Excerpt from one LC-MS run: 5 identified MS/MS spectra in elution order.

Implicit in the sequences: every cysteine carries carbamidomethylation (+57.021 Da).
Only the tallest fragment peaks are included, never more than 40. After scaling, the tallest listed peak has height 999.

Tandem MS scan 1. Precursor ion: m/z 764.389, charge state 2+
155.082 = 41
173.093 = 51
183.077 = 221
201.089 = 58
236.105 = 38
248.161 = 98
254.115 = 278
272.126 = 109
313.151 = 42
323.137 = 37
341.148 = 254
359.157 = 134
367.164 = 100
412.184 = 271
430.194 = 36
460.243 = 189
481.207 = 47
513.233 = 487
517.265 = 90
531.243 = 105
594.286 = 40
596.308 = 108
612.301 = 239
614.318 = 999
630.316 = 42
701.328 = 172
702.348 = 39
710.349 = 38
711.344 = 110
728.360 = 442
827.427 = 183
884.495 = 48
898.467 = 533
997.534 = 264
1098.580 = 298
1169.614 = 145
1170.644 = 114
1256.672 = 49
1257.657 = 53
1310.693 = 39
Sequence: [+42.0106]-ASASATVAVNPGPDTK - very high, 99%
Theoretical neutral mass: 1526.7577 Da | Species: Homo sapiens
Explained peaks:
m/z 155.082: int PG
m/z 173.093: a2
m/z 183.077: b2-H2O
m/z 201.089: b2
m/z 248.161: y2
m/z 254.115: b3-H2O
m/z 272.126: b3
m/z 341.148: b4-H2O
m/z 359.157: b4
m/z 367.164: int PGPD
m/z 412.184: b5-H2O
m/z 430.194: b5
m/z 460.243: y4
m/z 513.233: b6-H2O
m/z 517.265: y5
m/z 531.243: b6
m/z 596.308: y6-H2O
m/z 612.301: b7-H2O
m/z 614.318: y6
m/z 630.316: b7
m/z 710.349: y7-H2O
m/z 711.344: y7-NH3
m/z 728.360: y7
m/z 827.427: y8
m/z 898.467: y9
m/z 997.534: y10
m/z 1098.580: y11
m/z 1169.614: y12
m/z 1256.672: y13

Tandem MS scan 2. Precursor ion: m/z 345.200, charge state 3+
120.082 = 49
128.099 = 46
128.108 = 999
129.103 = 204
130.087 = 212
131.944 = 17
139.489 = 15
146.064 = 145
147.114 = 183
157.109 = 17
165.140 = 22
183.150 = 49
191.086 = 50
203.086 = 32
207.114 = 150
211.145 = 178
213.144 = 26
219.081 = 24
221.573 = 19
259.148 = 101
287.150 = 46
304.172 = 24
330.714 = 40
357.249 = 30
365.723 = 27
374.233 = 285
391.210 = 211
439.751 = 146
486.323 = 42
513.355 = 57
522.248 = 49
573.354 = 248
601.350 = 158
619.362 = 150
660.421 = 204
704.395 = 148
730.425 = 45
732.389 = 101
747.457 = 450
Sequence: [+42.0106]-LMSFRPIK - high, 90%
Theoretical neutral mass: 1032.5790 Da | Species: Homo sapiens
Explained peaks:
m/z 120.082: imm(F)
m/z 128.108: a1
m/z 129.103: y1-H2O
m/z 130.087: y1-NH3
m/z 147.114: y1
m/z 183.150: int PI-CO
m/z 191.086: int MS-CO
m/z 211.145: int PI
m/z 219.081: int MS
m/z 259.148: a2
m/z 287.150: b2
m/z 330.714: y5²⁺
m/z 357.249: y3
m/z 365.723: y6-NH3²⁺
m/z 374.233: y6²⁺
m/z 391.210: int SFR
m/z 439.751: y7²⁺
m/z 513.355: y4
m/z 660.421: y5
m/z 730.425: y6-NH3
m/z 747.457: y6

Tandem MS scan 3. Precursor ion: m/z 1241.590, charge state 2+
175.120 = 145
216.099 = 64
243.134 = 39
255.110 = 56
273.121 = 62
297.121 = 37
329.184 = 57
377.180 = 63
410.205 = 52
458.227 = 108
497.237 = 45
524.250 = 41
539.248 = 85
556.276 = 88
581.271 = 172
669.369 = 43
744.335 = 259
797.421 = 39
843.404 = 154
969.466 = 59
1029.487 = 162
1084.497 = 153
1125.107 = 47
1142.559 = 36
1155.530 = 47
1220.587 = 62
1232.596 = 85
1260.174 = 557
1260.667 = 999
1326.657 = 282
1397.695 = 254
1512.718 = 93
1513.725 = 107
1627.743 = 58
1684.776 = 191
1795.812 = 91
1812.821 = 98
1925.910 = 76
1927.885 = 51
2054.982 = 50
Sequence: [+42.0106]-GNTIEIQGDDAPSLWVYGFSDR - very high, 99%
Theoretical neutral mass: 2481.1448 Da | Species: Homo sapiens
Explained peaks:
m/z 175.120: y1
m/z 216.099: int NT
m/z 243.134: int IE
m/z 273.121: y2-NH3
m/z 297.121: b3-H2O
m/z 329.184: int NTI
m/z 377.180: y3
m/z 410.205: b4-H2O
m/z 458.227: int NTIE
m/z 524.250: y4
m/z 539.248: b5-H2O
m/z 581.271: y5
m/z 744.335: y6
m/z 843.404: y7
m/z 1029.487: y8
m/z 1142.559: y9
m/z 1232.596: p-H2O²⁺
m/z 1326.657: y11
m/z 1397.695: y12
m/z 1512.718: y13
m/z 1513.725: y13 M+1
m/z 1627.743: y14
m/z 1684.776: y15
m/z 1795.812: y16-NH3
m/z 1812.821: y16
m/z 1925.910: y17

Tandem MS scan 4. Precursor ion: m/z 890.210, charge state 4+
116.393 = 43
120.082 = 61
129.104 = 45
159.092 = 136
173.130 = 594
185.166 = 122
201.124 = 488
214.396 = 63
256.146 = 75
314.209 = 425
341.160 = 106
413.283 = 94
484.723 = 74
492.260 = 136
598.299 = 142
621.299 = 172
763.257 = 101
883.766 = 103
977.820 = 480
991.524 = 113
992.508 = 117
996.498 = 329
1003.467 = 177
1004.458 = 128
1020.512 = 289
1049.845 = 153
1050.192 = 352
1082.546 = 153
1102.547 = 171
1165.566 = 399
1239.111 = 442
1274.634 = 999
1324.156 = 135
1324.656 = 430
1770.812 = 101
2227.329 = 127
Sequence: SIIVSAGPWVAFEQSNFRGEMFILEKGEYPR - high, 90%
Theoretical neutral mass: 3556.7813 Da | Species: Homo sapiens
Explained peaks:
m/z 120.082: imm(F)
m/z 159.092: imm(W)
m/z 173.130: a2
m/z 201.124: b2
m/z 314.209: b3
m/z 341.160: int GPW
m/z 413.283: b4
m/z 621.299: y5
m/z 991.524: y8
m/z 996.498: y25³⁺
m/z 1165.566: y19²⁺
m/z 1239.111: y20²⁺
m/z 1274.634: y21²⁺
m/z 1324.156: y22²⁺

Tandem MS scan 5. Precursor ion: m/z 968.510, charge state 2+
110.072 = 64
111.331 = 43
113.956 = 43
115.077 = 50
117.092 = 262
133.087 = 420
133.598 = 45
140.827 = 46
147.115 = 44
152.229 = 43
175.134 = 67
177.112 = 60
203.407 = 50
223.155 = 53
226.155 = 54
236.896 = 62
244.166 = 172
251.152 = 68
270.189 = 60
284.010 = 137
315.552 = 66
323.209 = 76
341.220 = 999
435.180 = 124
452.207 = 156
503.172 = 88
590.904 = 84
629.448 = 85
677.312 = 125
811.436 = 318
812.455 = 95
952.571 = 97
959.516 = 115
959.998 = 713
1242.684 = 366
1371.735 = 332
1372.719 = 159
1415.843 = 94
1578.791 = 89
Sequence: QWHLEGSFPVLATEPPK - high, 90%
Theoretical neutral mass: 1934.9890 Da | Species: Homo sapiens
Explained peaks:
m/z 110.072: imm(H)
m/z 147.115: y1
m/z 223.155: int HL-CO
m/z 226.155: y2-H2O
m/z 244.166: y2
m/z 251.152: int HL
m/z 323.209: y3-H2O
m/z 341.220: y3
m/z 435.180: b3-NH3
m/z 452.207: b3
m/z 677.312: b5-NH3
m/z 811.436: y15²⁺
m/z 959.516: p-H2O²⁺
m/z 959.998: p-NH3²⁺
m/z 1242.684: y12
m/z 1371.735: y13
m/z 1578.791: b14-NH3

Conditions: The sample comes from Homo sapiens. Protease: trypsin. Spectra were acquired by HCD fragmentation.